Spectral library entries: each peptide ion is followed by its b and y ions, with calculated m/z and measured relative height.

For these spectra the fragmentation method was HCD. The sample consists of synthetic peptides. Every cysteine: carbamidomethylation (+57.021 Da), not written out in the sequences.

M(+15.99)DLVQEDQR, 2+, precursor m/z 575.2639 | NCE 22
175.119 6 y(1)
263.070 42 b(2)
303.178 26 y(2)
376.154 66 b(3)
387.691 1 y(6)++
418.204 12 y(3)
444.233 2 y(7)++
475.222 42 b(4)
547.247 29 y(4)
603.281 9 b(5)
675.306 100 y(5)
732.323 5 b(6)
774.374 65 y(6)
847.350 10 b(7)
887.458 24 y(7)
975.409 2 b(8)
1002.485 7 y(8)

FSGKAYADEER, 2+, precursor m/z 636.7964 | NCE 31
175.119 12 y(1)
235.108 10 b(2)
304.162 19 y(2)
420.224 12 b(4)
433.204 19 y(3)
491.261 28 b(5)
519.746 35 y(9)++
548.231 9 y(4)
563.262 41 y(10)++
619.268 35 y(5)
654.325 6 b(6)
725.362 2 b(7)
782.332 64 y(6)
840.389 3 b(8)
853.369 100 y(7)
969.431 3 b(9)
981.464 6 y(8)
1038.485 17 y(9)
1098.474 1 b(10)
1125.517 4 y(10)

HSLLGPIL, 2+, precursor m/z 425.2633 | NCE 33
132.102 20 y(1)
225.098 12 b(2)
245.186 1 y(2)
254.648 1 b(5)++
303.174 2 b(6)++
338.182 8 b(3)
451.266 6 b(4)
508.288 100 b(5)
605.341 3 b(6)
718.425 5 b(7)

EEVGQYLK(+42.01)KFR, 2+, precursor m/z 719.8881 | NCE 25
175.119 11 y(1)
259.092 25 b(2)
322.187 15 y(2)
358.161 6 b(3)
415.182 2 b(4)
448.771 1 y(6)++
450.282 14 y(3)
512.801 4 y(7)++
541.311 41 y(8)++
543.241 5 b(5)
590.846 100 y(9)++
620.388 19 y(4)
655.367 16 y(10)++
706.304 5 b(6)
733.472 21 y(5)
819.388 4 b(7)
896.535 31 y(6)
989.494 3 b(8)
1024.594 8 y(7)
1081.615 35 y(8)
1117.589 1 b(9)
1180.684 11 y(9)
1264.657 6 b(10)

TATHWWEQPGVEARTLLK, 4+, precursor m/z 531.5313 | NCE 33
147.113 14 y(1)
173.092 9 b(2)
260.197 7 y(2)
351.237 5 y(6)++
361.889 16 y(10)+++
392.182 3 b(6)++
411.199 6 b(4)
415.758 2 y(7)++
456.704 6 b(7)++
465.293 3 y(8)++
493.803 16 y(9)++
520.733 1 b(8)++
542.330 100 y(10)++
597.278 8 b(5)
617.328 2 y(15)+++
630.430 2 y(5)
651.011 3 y(16)+++
670.880 2 y(12)++
674.690 1 y(17)+++
701.467 7 y(6)
763.920 3 y(13)++
783.357 15 b(6)
830.509 11 y(7)
856.960 4 y(14)++
912.400 13 b(7)
986.599 11 y(9)
1040.458 3 b(8)
1083.652 5 y(10)